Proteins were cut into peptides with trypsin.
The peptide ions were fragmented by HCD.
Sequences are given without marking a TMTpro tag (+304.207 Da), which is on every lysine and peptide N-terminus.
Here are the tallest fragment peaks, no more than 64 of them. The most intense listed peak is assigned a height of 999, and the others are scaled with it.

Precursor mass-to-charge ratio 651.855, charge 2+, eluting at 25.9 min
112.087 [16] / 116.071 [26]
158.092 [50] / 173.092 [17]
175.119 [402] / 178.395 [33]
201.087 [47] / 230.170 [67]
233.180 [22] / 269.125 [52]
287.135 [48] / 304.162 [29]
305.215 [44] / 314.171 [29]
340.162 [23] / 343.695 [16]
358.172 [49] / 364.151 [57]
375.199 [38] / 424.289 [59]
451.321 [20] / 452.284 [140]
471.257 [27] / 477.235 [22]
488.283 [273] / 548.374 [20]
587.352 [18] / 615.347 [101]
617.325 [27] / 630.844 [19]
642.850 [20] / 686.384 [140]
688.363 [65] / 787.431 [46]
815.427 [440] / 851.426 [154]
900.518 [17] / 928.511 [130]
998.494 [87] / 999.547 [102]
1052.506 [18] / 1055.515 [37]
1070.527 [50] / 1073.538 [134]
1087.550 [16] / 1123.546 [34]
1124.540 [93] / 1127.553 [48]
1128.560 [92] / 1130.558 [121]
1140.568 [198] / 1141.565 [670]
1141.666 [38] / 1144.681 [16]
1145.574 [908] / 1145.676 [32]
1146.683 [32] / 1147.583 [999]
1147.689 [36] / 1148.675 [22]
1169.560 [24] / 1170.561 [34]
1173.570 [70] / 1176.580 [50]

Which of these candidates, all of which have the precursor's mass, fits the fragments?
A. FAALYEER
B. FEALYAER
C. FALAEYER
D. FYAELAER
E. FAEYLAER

Chosen: D (FYAELAER). The matched b and y ions number 5 for A, 7 for B, 5 for C, 13 for D and 9 for E.

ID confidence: 0.99
Interpreted peaks: b4 (815.427); y1 (175.119); y4 (488.283); y7 (851.426); b1 (452.284); b3 (686.384); b5 (928.511); b6 (999.547); b2 (615.347); y6 (688.363); a1 (424.289); int. YAE (364.151); y1-NH3 (158.092); y3-NH3 (358.172); y2-NH3 (287.135); a4 (787.431); cleaved tag (305.215); y3 (375.199); y2 (304.162); int. AEL (314.171); y5 (617.325); y4-NH3 (471.257); int. YAEL (477.235); parent-H2O^2 (642.850); a2 (587.352); a5 (900.518); immonium R-NH3 (112.087)